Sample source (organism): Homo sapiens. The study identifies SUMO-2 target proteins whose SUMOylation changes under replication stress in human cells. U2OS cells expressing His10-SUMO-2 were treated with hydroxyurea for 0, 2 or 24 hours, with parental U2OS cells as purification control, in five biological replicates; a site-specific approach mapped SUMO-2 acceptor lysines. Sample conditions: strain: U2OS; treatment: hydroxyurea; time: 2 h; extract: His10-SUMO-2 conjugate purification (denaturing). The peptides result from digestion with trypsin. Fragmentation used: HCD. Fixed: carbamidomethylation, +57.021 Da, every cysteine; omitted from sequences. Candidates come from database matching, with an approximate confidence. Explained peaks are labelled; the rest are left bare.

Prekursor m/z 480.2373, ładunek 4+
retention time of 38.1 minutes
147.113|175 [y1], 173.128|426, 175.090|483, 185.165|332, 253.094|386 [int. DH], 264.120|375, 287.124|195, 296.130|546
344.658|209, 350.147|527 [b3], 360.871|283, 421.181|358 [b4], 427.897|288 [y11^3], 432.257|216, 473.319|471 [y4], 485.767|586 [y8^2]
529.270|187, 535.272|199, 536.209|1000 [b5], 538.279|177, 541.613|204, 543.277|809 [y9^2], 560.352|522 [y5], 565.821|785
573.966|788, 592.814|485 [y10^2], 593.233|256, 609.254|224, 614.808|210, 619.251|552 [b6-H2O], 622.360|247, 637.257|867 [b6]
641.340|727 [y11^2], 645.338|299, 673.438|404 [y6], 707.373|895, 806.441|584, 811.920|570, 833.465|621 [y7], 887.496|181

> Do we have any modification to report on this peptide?
Yes - cyclisation to pyroglutamate on the N-terminus.

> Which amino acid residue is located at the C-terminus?
K = lysine.

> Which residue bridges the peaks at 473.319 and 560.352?
The spacing comes out at 87.033. That corresponds to serine (S), residue mass 87.032.

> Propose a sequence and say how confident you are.
(-17.03)-QTHADTPVDHCLSGIRK - very high

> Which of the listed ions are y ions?
y1, y4, y5, y6, y7, y8, y9, y10 and y11.

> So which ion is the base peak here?
m/z 536.209, ion b5, the first 5 residues (QTHAD), charge 1+.

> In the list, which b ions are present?
b3, b4, b5 and b6.

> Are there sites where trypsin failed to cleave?
1, located after R16.